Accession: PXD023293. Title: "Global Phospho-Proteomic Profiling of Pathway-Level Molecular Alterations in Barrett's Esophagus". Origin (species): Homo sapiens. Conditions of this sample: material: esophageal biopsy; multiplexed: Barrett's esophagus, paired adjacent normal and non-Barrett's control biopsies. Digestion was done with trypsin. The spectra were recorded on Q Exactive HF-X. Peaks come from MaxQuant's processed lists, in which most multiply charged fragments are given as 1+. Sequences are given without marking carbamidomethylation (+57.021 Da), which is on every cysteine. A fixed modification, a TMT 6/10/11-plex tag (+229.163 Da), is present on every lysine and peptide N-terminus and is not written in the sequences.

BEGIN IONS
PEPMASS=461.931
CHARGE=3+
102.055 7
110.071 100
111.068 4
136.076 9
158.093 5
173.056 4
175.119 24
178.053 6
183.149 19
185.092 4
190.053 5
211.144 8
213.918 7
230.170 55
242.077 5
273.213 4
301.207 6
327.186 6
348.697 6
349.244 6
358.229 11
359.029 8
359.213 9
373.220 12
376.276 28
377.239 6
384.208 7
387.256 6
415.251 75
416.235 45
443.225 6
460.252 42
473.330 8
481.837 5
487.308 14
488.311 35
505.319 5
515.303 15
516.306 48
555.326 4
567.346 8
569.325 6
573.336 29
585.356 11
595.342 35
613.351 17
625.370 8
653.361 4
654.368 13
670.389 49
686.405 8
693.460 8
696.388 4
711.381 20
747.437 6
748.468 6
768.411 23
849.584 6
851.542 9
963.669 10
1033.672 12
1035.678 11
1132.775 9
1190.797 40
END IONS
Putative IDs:
#1 AGGPTTPLSPTR - 99%
PTMs: only the fixed ones; Chemical formula: C57[13C]4H103N16[15N]O19; Calculated mass: 1382.7721 Da; Intensity explained: 39%; Protein: Lamin-B1 (LMNB1, P20700); Organism: Homo sapiens
Identified fragments: b3 (415.251) | intact tag (230.170) | y6 (670.389) | y4 (460.252) | b5-H2O (595.342) | y5 (573.336) | y1 (175.119) | b5 (613.351) | y3 (373.220) | a5 (585.356) | b2 (358.229) | y4-NH3 (443.225) | a3 (387.256) | b1 (301.207) | y6-NH3^2 (327.186) | y1-NH3 (158.093) | y6-NH3 (653.361) | b6-H2O (696.388) | a1 (273.213) | y5-H2O (555.326)